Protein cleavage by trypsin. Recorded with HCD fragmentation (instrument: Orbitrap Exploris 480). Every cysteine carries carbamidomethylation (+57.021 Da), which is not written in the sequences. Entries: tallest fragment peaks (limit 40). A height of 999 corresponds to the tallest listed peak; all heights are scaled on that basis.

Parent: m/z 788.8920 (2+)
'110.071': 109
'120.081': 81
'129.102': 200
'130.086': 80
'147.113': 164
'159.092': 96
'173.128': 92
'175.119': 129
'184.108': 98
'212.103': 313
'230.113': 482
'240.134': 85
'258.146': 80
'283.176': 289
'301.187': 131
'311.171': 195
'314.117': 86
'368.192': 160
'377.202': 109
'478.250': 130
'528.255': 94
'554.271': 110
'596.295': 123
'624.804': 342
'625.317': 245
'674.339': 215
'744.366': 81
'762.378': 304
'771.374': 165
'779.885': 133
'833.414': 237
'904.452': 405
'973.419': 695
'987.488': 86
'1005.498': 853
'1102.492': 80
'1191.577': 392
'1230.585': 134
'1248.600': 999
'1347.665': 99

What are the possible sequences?
AGTVGWTAAHFTTEK 99%

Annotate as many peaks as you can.
147.113 y1 | 377.202 y3 | 478.250 y4 | 625.317 y5 | 762.378 y6 | 833.414 y7 | 904.452 y8 | 1005.498 y9 | 1191.577 y10 | 596.295 y10^2 | 1248.600 y11 | 624.804 y11^2 | 1347.665 y12 | 674.339 y12^2 | 230.113 b3 | 744.366 b8 | 129.102 y1-H2O | 130.086 y1-NH3 | 258.146 y2-H2O | 987.488 y9-H2O | 1230.585 y11-H2O | 212.103 b3-H2O | 311.171 b4-H2O | 368.192 b5-H2O | 554.271 b6-H2O | 779.885 p-H2O^2 | 110.071 immonium H | 120.081 immonium F | 159.092 immonium W

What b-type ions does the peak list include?
b3 and b8.

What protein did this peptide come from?
(rape) hypothetical protein (DARMORV10_C04P69790.1, A0A816K7S8, Brassica napus), residues 510 to 524 (other genes whose proteins hold it: 1).

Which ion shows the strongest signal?
Identity of m/z 1248.600: y11 - the last 11 residues (GWTAAHFTTEK), charge 1+.

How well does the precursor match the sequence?
Calculation gives m/z 788.8914, hence an error of +0.8 ppm.